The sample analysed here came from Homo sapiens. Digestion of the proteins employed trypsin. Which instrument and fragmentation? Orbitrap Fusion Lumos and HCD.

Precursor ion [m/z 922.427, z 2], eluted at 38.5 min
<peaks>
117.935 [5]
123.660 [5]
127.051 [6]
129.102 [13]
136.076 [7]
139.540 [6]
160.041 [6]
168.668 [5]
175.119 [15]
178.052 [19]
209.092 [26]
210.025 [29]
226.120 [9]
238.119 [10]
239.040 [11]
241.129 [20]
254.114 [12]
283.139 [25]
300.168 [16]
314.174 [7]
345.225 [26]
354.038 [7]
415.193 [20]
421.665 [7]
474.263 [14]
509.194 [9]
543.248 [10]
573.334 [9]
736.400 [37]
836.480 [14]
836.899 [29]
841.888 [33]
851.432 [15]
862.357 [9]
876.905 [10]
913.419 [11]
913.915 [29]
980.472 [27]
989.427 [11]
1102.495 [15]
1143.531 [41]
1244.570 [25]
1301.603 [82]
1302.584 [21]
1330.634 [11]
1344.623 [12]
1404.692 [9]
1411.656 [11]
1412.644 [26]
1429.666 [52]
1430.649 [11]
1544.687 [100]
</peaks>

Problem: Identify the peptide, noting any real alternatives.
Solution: [Carbamidomethyl]-NKDQGTYEDYVEGLR
Conf.: 0.90

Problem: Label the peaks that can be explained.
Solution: 175.119: y1+, 345.225: y3+, 474.263: y4+, 573.334: y5+, 736.400: y6+, 851.432: y7+, 980.472: y8+, 1143.531: y9+, 1244.570: y10+, 1301.603: y11+, 1429.666: y12+, 1544.687: y13+, 836.899: y14++, 300.168: b2+, 415.193: b3+, 543.248: b4+, 1411.656: y12-H2O+, 1412.644: y12-NH3+, 283.139: b2-NH3+, 913.419: precursor-H2O++, 913.915: precursor-NH3++, 136.076: Imm-Y

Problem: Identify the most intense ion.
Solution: m/z 1544.687 is assigned as y13+, that is, the last 13 residues (DQGTYEDYVEGLR), charge 1+.

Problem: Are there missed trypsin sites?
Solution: 1 left uncut: after K2.